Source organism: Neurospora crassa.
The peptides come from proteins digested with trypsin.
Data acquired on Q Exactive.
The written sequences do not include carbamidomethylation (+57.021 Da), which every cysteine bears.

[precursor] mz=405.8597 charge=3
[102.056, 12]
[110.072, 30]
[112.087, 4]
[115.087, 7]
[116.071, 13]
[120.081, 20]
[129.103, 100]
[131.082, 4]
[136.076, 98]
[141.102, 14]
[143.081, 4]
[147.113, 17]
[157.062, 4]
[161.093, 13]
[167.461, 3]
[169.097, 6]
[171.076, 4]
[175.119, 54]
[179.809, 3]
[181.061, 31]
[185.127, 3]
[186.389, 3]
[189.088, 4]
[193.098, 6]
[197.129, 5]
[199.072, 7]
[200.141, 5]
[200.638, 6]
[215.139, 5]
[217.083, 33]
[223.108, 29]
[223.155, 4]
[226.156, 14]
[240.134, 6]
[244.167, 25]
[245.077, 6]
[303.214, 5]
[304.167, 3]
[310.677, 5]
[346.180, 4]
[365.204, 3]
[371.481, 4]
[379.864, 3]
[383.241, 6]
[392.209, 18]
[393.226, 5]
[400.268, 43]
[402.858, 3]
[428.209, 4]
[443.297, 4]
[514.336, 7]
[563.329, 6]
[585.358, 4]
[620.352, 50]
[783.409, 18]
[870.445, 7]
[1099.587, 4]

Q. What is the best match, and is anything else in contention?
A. DETSYGYPKR
P(correct): 0.99

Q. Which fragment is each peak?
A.
  136.076 imm Y
  175.119 y1
  620.352 y5
  400.268 y3
  217.083 a2
  392.209 y6++
  783.409 y6
  226.156 int. PK
  161.093 int. TS-CO
  102.056 imm E
  870.445 y7
  245.077 b2
  383.241 y3-NH3
  563.329 y4
  200.638 y3++
  303.214 y2
  310.677 y5++
  189.088 int. TS
  171.076 int. TS-H2O
  112.087 imm R-NH3

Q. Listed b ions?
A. b2.

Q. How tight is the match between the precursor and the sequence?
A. Calculated m/z 405.8595 implies an error of +0.4 ppm.